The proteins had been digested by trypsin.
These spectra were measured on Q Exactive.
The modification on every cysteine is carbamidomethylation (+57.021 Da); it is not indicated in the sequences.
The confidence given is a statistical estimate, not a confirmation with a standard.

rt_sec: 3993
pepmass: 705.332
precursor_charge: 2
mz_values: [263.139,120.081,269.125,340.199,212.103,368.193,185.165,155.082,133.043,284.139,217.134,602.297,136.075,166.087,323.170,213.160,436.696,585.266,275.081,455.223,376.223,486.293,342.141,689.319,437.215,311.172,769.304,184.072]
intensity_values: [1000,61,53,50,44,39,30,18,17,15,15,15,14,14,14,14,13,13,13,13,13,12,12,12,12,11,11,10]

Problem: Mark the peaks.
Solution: 166.087 is y1+ +F, 263.139 is y2+ +P, 376.223 is y3+ +L, 155.082 is b2+ +GP, 269.125 is b3+ +N, 368.193 is b4+ +V, 455.223 is b5+ +S, 602.297 is b6+ +F, 689.319 is b7+ +S, 437.215 is b5-H2O+, 585.266 is b6-NH3+, 340.199 is a4+, 212.103 is internal-PN, 275.081 is internal-NC, 311.172 is internal-PNV, 120.081 is imm. F, 133.043 is imm. C(cam)

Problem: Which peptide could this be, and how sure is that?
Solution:
1. GPNVSFSNCALPF (confidence 99%)

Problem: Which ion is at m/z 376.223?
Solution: For m/z 376.223, the assignment is y3+: the last 3 residues (LPF), charge 1+.

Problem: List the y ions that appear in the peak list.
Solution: y1, y2 and y3.

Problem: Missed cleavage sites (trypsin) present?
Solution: The peptide contains none.